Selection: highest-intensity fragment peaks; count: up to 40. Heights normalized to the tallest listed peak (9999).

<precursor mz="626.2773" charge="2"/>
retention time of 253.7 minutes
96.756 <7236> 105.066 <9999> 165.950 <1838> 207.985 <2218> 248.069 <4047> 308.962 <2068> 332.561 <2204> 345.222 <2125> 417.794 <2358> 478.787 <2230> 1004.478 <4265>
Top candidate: SC(cam)PTTNMDGIR
Match probability: 0.60
Other candidates: another sequence or form, probability 0.40
Annotated peaks:
1004.48 → y9
248.07 → b2
345.22 → y3

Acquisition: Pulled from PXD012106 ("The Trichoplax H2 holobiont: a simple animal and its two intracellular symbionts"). Sample organism: Trichoplax sp. H2. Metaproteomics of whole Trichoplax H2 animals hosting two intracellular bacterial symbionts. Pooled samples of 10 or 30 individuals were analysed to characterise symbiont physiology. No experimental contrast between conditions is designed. Conditions of this sample: material: whole animals. Peptides were generated by digestion with trypsin. Acquired on Q Exactive with HCD.